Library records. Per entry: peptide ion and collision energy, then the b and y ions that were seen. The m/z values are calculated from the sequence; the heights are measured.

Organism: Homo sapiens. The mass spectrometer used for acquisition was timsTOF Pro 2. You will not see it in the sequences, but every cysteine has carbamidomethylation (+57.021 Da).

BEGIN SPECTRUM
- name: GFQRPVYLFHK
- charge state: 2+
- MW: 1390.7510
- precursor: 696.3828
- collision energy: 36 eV
# m/z | intensity | Ion
284.172 | 1692 | y2
431.240 | 6000 | y3
489.257 | 6459 | b4
544.324 | 1538 | y4
707.388 | 1846 | y5
848.441 | 3691 | b7
903.509 | 3537 | y7
961.525 | 3230 | b8
1059.610 | 9999 | y8
1108.594 | 4614 | b9
1245.653 | 1692 | b10
END SPECTRUM

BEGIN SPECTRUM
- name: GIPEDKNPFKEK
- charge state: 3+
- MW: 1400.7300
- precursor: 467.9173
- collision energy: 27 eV
# m/z | intensity | Ion
276.155 | 1880 | y2
276.163 | 2307 | y4++
324.689 | 9999 | y5++
404.250 | 7265 | y3
445.758 | 1965 | y7++
503.272 | 5468 | y8++
551.319 | 4272 | y4
567.793 | 6664 | y9++
616.320 | 8031 | y10++
648.372 | 2820 | y5
762.414 | 2905 | y6
1005.536 | 2734 | y8
1134.579 | 4272 | y9
END SPECTRUM

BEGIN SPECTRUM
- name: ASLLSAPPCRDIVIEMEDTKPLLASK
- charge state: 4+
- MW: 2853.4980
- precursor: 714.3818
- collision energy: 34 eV
# m/z | intensity | Ion
272.160 | 5673 | b3
305.182 | 1487 | y3
378.753 | 8241 | y7++
385.245 | 6215 | b4
472.277 | 6484 | b5
486.790 | 5673 | y9++
531.350 | 5136 | y5
543.314 | 3108 | b6
551.311 | 5136 | y10++
616.831 | 9999 | y11++
628.403 | 7704 | y6
681.353 | 1621 | y12++
737.895 | 5947 | y13++
756.498 | 2837 | y7
787.429 | 5673 | y14++
857.545 | 3379 | y8
972.572 | 3108 | y9
1156.603 | 7431 | y20++
1162.585 | 7026 | b21++
1232.656 | 1351 | y11
1361.698 | 4055 | y12
1474.782 | 4729 | y13
END SPECTRUM

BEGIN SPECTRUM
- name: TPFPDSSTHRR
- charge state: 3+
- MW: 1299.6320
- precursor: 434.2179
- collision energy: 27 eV
# m/z | intensity | Ion
199.108 | 1716 | b2
331.220 | 1089 | y2
346.176 | 957 | b3
372.199 | 4736 | y6++
429.712 | 2788 | y7++
468.279 | 693 | y3
478.239 | 9999 | y8++
551.773 | 2756 | y9++
600.299 | 973 | y10++
656.359 | 363 | y5
743.391 | 1188 | y6
858.418 | 594 | y7
955.470 | 875 | y8
END SPECTRUM

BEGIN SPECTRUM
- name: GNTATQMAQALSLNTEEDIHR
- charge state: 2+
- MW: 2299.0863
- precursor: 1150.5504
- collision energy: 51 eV
# m/z | intensity | Ion
445.204 | 7123 | b5
540.289 | 4138 | y4
573.263 | 2988 | b6
669.331 | 2873 | y5
704.303 | 6205 | b7
775.340 | 2988 | b8
798.374 | 1379 | y6
899.422 | 3794 | y7
903.399 | 4826 | b9
974.436 | 5170 | b10
1013.465 | 2759 | y8
1087.520 | 1149 | b11
1126.549 | 3217 | y9
1213.581 | 3794 | y10
1326.665 | 3332 | y11
1397.702 | 9999 | y12
1525.760 | 1149 | y13
1596.798 | 1149 | y14
END SPECTRUM

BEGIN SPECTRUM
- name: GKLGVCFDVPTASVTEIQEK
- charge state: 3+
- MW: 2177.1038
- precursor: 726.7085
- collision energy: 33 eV
# m/z | intensity | Ion
276.155 | 3220 | y2
299.208 | 959 | b3
374.198 | 9999 | y6++
404.214 | 2261 | y3
439.215 | 3081 | b8++
455.298 | 1712 | b5
488.750 | 3152 | b9++
517.298 | 6230 | y4
537.276 | 3698 | b10++
553.290 | 3835 | y10++
587.800 | 3493 | b11++
601.817 | 6987 | y11++
615.328 | 1369 | b6
623.318 | 1712 | b12++
646.341 | 3357 | y5
651.351 | 6025 | y12++
666.834 | 3972 | b13++
747.388 | 5546 | y6
766.893 | 1644 | b15++
831.414 | 2054 | b16++
846.457 | 3767 | y7
862.414 | 753 | y15++
877.424 | 685 | b8
933.489 | 1712 | y8
976.492 | 5888 | b9
1004.526 | 3220 | y9
1105.573 | 959 | y10
1174.593 | 5273 | b11
1202.626 | 4453 | y11
1245.630 | 1781 | b12
1332.662 | 2123 | b13
1431.730 | 2534 | b14
END SPECTRUM